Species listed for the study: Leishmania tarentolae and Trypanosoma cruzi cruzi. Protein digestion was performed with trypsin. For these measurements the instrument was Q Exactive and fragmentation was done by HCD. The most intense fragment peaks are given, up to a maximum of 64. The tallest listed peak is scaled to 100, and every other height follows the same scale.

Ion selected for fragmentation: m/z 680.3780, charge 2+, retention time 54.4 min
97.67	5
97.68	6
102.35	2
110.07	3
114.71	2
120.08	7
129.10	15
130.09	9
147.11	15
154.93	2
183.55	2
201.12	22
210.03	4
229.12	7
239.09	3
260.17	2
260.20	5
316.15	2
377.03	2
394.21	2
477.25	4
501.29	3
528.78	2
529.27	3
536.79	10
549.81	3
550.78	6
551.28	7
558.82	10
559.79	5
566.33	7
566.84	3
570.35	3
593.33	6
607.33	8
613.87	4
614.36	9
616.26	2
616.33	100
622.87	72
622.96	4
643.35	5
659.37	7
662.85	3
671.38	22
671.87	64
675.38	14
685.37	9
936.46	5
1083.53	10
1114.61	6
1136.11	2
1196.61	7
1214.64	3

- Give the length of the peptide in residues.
  Peptide length = 12 residues.

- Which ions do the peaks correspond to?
    147.11 y1 +K
  260.20 y2 +I
  675.38 y6
  566.33 y10^2
  622.87 y11^2 +I
  229.12 b2 +DI
  316.15 b3 +S
  529.27 b5 +GR
  685.37 b6 +R
  477.25 b9^2 +PGN
  550.78 b10^2 +F
  607.33 b11^2 +I
  129.10 y1-H2O
  130.09 y1-NH3
  1114.61 y10-NH3
  613.87 y11-H2O^2
  614.36 y11-NH3^2
  936.46 b9-NH3
  1083.53 b10-NH3
  1196.61 b11-NH3
  201.12 a2
  671.38 precursor-H2O^2
  671.87 precursor-NH3^2
  120.08 imm F
  551.28 b10^2 M+1

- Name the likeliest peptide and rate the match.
  DISGRRPGNFIK
Assignment confidence: confident

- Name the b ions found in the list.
  b2, b3, b5, b6, b9, b10 and b11.